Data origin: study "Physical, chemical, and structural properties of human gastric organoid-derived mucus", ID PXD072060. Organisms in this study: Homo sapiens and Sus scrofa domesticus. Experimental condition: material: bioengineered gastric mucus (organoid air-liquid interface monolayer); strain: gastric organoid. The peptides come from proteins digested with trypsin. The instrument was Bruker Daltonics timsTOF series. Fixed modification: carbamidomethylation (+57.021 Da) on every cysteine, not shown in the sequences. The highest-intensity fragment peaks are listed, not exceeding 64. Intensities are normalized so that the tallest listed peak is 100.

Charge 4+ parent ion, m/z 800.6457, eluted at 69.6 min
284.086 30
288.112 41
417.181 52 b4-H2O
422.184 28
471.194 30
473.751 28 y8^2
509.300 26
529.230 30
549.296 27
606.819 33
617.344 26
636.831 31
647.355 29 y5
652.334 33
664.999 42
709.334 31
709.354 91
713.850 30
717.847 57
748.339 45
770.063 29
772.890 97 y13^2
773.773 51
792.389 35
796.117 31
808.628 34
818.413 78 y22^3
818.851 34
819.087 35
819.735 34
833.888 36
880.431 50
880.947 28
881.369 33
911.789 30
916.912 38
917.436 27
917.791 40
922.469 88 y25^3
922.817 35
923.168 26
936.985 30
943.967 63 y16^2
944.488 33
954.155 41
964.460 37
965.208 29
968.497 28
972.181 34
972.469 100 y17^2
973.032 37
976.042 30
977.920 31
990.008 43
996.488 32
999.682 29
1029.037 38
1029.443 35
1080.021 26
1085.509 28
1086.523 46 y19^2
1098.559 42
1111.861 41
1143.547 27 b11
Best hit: AESFPNTPLADLGQDVICSHTEGLICLNK [probable]
Formula: C137H219N37O47S2 | Calculated monoisotopic mass: 3198.5325 Da | Matched intensity: 24% | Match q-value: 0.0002 | Protein match: Mucin-5AC (MUC5AC, P98088) | Measured neutral mass: 3198.554 Da | Order not fixed by the main ion series: A1-F4, P5-T7, P8-A10, Q14-V16, I17-T21, E22-L24, I25-K29